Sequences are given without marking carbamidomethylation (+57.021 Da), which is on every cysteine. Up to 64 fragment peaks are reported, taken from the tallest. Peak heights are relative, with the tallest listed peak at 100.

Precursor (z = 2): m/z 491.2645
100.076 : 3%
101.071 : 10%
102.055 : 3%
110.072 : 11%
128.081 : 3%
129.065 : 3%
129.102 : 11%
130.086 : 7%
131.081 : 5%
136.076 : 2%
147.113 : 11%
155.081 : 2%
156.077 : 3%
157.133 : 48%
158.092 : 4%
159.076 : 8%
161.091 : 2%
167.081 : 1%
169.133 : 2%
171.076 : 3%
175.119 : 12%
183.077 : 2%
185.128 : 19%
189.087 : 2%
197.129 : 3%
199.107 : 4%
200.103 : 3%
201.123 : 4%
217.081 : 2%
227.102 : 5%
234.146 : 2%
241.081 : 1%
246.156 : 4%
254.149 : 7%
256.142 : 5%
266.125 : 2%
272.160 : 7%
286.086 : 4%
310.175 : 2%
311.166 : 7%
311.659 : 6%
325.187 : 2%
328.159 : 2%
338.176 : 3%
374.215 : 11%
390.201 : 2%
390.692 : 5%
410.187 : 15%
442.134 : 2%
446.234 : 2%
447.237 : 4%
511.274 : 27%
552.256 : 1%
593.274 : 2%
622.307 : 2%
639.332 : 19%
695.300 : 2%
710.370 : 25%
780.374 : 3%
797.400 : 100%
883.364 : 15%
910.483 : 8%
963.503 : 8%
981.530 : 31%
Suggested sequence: ALSAQHQAR
Certainty: very high
Modifications: none
Chemical formula: C40H68N16O13
Calculated monoisotopic mass: 980.5152 Da
Precursor mass error: -0.7 ppm
Explained intensity: 68%
Bond coverage: 8 of 8
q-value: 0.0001
Neutral mass: 980.514 Da
Order not shown by the fragments: none
Annotated peaks:
101.071 → imm(Q)
110.072 → imm(H)
131.081 → int(SA-CO)
157.133 → a2
158.092 → y1-NH3
159.076 → int(SA)
175.119 → y1
185.128 → b2
200.103 → int(AQ)
201.123 → int(LS)
246.156 → y2
254.149 → b3-H2O
256.142 → y4^2
266.125 → int(QH)
272.160 → b3
311.659 → y5-NH3^2
325.187 → b4-H2O
374.215 → y3
390.201 → y7-H2O^2
390.692 → y7-NH3^2
447.237 → y8-NH3^2
511.274 → y4
622.307 → y5-NH3
639.332 → y5
710.370 → y6
780.374 → y7-NH3
797.400 → y7
910.483 → y8

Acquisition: Sample from Danio rerio. Conditions of this sample: material: larval heads. Digestion enzyme: trypsin. The spectra were recorded on Q Exactive. Note that fragments of known charge are reported as if singly charged.